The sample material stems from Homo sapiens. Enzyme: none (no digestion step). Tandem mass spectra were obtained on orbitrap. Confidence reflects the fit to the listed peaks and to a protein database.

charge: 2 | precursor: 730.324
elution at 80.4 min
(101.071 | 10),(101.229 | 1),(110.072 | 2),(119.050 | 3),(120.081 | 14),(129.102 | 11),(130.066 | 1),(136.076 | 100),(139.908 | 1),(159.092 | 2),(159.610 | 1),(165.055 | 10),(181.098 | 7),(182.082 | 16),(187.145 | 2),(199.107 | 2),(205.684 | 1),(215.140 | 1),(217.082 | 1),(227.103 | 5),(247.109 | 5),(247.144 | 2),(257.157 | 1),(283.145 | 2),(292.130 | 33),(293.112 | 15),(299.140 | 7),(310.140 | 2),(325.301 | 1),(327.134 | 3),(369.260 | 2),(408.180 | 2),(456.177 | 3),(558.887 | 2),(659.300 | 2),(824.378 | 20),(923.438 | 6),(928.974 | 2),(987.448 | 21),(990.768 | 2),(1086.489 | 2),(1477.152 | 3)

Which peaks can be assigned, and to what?
y1: 182.082
y2: 310.140
b2: 257.157
b6: 824.378
b7: 987.448
y2-18: 292.130
y2-17: 293.112
y3-17: 456.177
b5-18: 659.300
b7-64: 923.438
int(YY-28): 299.140
int(YY): 327.134
Q immonium: 101.071
F immonium: 120.081
Y immonium: 136.076
W immonium: 159.092

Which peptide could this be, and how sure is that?
KQM(ox)SWFYYQY
Assignment confidence: secure
Competing matches: -

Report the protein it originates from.
Serine palmitoyltransferase small subunit A (SPTSSA, Q969W0), residues 11 to 20.

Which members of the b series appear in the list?
b2, b6 and b7.

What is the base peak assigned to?
The peak at m/z 136.076 is assigned to Y immonium, which represents the immonium ion of tyrosine.

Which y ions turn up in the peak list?
y1 and y2.